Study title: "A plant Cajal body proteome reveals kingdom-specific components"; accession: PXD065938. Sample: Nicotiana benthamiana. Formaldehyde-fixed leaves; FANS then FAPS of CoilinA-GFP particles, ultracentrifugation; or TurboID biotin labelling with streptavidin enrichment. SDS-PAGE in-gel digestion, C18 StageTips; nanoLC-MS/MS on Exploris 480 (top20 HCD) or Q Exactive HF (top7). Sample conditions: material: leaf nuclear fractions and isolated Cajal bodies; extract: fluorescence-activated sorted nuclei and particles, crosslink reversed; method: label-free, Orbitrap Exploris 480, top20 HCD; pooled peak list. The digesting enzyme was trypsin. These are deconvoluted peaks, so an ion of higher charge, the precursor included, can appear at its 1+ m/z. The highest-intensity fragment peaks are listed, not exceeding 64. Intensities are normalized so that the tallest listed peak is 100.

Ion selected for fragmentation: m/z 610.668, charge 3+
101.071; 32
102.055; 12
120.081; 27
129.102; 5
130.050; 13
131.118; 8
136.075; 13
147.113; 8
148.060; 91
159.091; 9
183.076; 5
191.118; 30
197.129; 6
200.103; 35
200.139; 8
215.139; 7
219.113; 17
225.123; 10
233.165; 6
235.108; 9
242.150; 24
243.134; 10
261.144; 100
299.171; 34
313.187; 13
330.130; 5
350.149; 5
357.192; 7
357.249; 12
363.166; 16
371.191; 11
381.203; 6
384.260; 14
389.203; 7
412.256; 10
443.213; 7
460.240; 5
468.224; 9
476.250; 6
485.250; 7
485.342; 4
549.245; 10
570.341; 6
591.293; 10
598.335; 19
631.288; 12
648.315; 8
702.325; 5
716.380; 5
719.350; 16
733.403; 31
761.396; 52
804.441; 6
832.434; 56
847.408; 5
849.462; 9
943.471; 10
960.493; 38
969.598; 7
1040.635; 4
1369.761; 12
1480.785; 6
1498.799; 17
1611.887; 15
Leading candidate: AFIEAEEAEELLKPLK, probability 0.99
Share of listed intensity explained: 17%
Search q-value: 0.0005
Observed mass: 1828.982 Da
Matched peaks: 102.055 [imm. E]; 120.081 [imm. F]; 129.102 [y1-H2O]; 147.113 [y1]; 191.118 [a2]; 219.113 [b2]; 357.249 [y3]; 485.342 [y4]; 969.598 [y8]; 1040.635 [y9]; 1369.761 [y12]; 1480.785 [y13-H2O]; 1498.799 [y13]; 1611.887 [y14]